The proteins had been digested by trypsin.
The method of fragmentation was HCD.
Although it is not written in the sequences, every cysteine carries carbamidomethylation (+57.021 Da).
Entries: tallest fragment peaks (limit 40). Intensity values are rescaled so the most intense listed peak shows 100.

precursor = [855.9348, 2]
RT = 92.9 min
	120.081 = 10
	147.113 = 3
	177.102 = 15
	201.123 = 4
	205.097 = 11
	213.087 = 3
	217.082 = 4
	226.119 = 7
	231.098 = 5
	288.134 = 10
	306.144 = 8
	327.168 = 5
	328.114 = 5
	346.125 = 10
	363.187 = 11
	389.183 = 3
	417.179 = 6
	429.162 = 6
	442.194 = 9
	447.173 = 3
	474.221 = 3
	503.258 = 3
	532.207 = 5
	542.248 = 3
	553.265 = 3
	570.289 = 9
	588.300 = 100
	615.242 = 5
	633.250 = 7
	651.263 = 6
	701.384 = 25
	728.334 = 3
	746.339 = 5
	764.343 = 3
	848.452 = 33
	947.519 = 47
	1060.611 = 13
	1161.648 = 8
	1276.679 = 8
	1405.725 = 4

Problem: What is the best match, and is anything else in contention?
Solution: GFTEDTIVFLPQTDK
Estimated probability: 0.99

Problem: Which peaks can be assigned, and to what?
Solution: 120.08 = Imm-F | 147.11 = y1 | 177.10 = a2 | 205.10 = b2 | 213.09 = internal-TE-H2O | 217.08 = internal-DT | 226.12 = internal-PQ | 231.10 = internal-TE | 288.13 = b3-H2O | 306.14 = b3 | 327.17 = internal-PQT | 328.11 = internal-TED-H2O | 346.13 = internal-TED | 363.19 = y3 | 417.18 = b4-H2O | 442.19 = internal-PQTD | 447.17 = internal-TEDT | 474.22 = y4-NH3 | 532.21 = b5-H2O | 570.29 = y5-H2O | 588.30 = y5 | 633.25 = b6-H2O | 651.26 = b6 | 701.38 = y6 | 746.34 = b7-H2O | 764.34 = b7 | 848.45 = y7 | 947.52 = y8 | 1060.61 = y9 | 1161.65 = y10 | 1276.68 = y11 | 1405.73 = y12

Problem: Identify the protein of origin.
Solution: Prostaglandin-H2 D-isomerase (PTGDS, P41222), residues 171 to 185.

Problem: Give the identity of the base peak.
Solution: m/z 588.300 represents y5, namely the last 5 residues (PQTDK), charge 1+.

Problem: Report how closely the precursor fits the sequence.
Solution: Calculated m/z 855.9329 implies an error of +2.2 ppm.

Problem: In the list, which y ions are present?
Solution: y1, y3, y5, y6, y7, y8, y9, y10, y11 and y12.